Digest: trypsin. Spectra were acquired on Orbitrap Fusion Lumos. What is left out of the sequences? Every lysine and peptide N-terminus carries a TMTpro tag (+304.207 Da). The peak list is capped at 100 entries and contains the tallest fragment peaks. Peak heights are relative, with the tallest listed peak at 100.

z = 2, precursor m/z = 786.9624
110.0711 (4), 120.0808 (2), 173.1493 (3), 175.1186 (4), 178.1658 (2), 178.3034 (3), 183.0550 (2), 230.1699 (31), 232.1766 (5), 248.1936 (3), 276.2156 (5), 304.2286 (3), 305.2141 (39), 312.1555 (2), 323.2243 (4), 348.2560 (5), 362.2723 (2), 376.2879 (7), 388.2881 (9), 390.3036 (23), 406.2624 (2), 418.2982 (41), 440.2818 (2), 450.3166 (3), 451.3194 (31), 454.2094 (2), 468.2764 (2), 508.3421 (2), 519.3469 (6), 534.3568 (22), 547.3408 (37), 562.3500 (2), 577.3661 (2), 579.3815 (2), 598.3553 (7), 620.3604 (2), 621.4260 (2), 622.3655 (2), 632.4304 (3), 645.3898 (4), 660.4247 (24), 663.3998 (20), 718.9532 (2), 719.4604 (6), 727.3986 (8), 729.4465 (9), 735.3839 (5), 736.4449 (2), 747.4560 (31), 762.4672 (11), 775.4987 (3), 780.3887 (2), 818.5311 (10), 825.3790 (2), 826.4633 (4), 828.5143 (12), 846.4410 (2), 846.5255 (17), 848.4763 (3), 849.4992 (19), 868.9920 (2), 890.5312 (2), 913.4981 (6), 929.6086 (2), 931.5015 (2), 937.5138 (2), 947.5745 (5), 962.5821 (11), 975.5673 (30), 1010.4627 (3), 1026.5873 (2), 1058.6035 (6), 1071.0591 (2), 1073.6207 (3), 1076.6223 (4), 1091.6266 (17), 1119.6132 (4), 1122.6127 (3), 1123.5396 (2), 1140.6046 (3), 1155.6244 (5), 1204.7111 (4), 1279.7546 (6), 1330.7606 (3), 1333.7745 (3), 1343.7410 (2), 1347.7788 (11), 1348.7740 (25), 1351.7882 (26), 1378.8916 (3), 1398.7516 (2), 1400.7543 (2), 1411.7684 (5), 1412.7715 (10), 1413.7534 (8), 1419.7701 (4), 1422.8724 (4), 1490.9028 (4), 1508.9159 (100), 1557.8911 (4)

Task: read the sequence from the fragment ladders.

The precursor ion (m/z 786.9624, charge 2+) has a neutral mass of 1571.910 Da.

The y ions, taken from the C-terminus, build up from water plus a proton (19.018):
y1 451.3194: +432.3016 = K(+304.21)
y2 598.3553: +147.0359 = M(+15.99)
y3 727.3986: +129.0433 = E
y4 826.4633: +99.0647 = V
y5 913.4981: +87.0348 = S
y6 1026.5873: +113.0892 = L/I
y7 1155.6244: +129.0371 = E
From the last y ion to the whole peptide (MH+): 417.29 = L/I with the terminal +304.21

Take a proton (1.007) as the start and read the b series from the N-terminus:
b1 418.2982: +417.2909 = L/I with the terminal +304.21
b2 547.3408: +129.0426 = E
b3 660.4247: +113.0839 = L/I
b4 747.4560: +87.0313 = S
b5 846.5255: +99.0695 = V
b6 975.5673: +129.0418 = E
b7 1122.6127: +147.0454 = M(+15.99)
Beyond the last b ion, up to the whole peptide (MH+, less water): 432.29 = K(+304.21)

Match: IELSVEM(ox)K, calculated mass 1571.909 Da. The steps do not tell L from I, so the letters chosen there are not shown by the ladders.

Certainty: 99%
Matched peaks:
- y1, 451.32
- y2, 598.36
- y3, 727.40
- y4, 826.46
- y5, 913.50
- y6, 1026.59
- y7, 1155.62
- b1, 418.30
- b2, 547.34
- b3, 660.42
- b4, 747.46
- b5, 846.53
- b6, 975.57
- b7, 1122.61
- y2-CH4SO, 534.36
- y3-CH4SO, 663.40
- y4-CH4SO, 762.47
- y5-CH4SO, 849.50
- y6-CH4SO, 962.58
- y7-CH4SO, 1091.63
- b4-H2O, 729.45
- b5-H2O, 828.51
- b7-CH4SO, 1058.60
- a1, 390.30
- a2, 519.35
- a3, 632.43
- a4, 719.46
- a5, 818.53
- a6, 947.57
- tag ion, 305.21